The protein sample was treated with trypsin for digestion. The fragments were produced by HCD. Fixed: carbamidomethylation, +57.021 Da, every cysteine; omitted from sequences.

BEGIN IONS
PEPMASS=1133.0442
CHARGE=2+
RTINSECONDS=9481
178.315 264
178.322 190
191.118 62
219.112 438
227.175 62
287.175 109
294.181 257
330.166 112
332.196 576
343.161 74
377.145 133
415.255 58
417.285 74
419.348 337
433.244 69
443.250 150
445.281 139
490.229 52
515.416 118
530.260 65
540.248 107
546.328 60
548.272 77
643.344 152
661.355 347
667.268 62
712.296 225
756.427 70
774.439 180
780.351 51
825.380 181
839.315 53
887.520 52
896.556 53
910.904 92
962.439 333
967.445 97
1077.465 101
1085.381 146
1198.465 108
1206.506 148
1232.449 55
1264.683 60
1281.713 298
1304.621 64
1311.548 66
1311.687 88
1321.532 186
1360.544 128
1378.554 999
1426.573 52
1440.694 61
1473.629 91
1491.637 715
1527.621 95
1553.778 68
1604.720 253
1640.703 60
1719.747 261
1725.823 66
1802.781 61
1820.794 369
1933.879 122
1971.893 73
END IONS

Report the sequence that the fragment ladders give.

The uncharged mass of the precursor at m/z 1133.0442 (2+) is 2264.074 Da.

Starting from water plus a proton (19.018), the y series reads from the C-terminus:
y2 294.181: +275.163 = a mass that would fit F + K
y4 540.248: +246.067 = a mass that would fit D + M
y6 712.296: +172.048 = a mass that would fit D + G
y7 825.380: +113.084 = L/I
y8 962.439: +137.059 = H
y9 1077.465: +115.026 = D
y10 1206.506: +129.041 = E
y11 1321.532: +115.026 = D
y12 1378.554: +57.022 = G
y13 1491.637: +113.083 = L/I
y14 1604.720: +113.083 = L/I
y15 1719.747: +115.027 = D
y16 1820.794: +101.047 = T
y17 1933.879: +113.085 = L/I
MH+ exceeds the last y ion by 331.20, corresponding to a stretch of undetermined residues

Start at 1.007 (a proton) and follow the b series from the N-terminus:
b2 219.112: +218.105 = a mass that would fit A + F
b3 332.196: +113.084 = L/I
b4 445.281: +113.085 = L/I
b5 546.328: +101.047 = T
b6 661.355: +115.027 = D
b7 774.439: +113.084 = L/I
b8 887.520: +113.081 = L/I
b? 1440.694: +553.174 = a stretch of undetermined residues
b? 1553.778: +113.084 = L/I
b? 1725.823: +172.045 = a mass that would fit D + G
b? 1971.893: +246.070 = a mass that would fit D + M
The gap from the last b ion to the whole peptide (MH+, less water) is 275.18, which corresponds to a mass that would fit F + K

Putting the steps together: [218.105 Da]LLTDLLGDEDHL[172.045 Da][246.070 Da][275.163 Da]. This is not a full sequence. L is written for L/I.

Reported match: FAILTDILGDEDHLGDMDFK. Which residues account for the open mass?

The gap of 218.105 is FA, calculated 218.106.
The gap of 172.045 is GD, calculated 172.048.
The gap of 246.070 is MD, calculated 246.067.
The gap of 275.163 is FK, calculated 275.163.
The whole peptide comes to 2264.067 Da, against 2264.074 measured.

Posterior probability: 99%
Assigned peaks: 294.181 -> y2, 540.248 -> y4, 712.296 -> y6, 825.380 -> y7, 962.439 -> y8, 1077.465 -> y9, 1206.506 -> y10, 1321.532 -> y11, 1378.554 -> y12, 1491.637 -> y13, 1604.720 -> y14, 1719.747 -> y15, 1820.794 -> y16, 910.904 -> y16++, 1933.879 -> y17, 967.445 -> y17++, 219.112 -> b2, 332.196 -> b3, 445.281 -> b4, 546.328 -> b5, 661.355 -> b6, 774.439 -> b7, 887.520 -> b8, 1440.694 -> b13, 1553.778 -> b14, 1725.823 -> b16, 1971.893 -> b18, 1360.544 -> y12-H2O, 1473.629 -> y13-H2O, 1802.781 -> y16-H2O, 643.344 -> b6-H2O, 756.427 -> b7-H2O, 191.118 -> a2, 417.285 -> a4, 227.175 -> int. IL, 330.166 -> int. LTD, 443.250 -> int. ILTD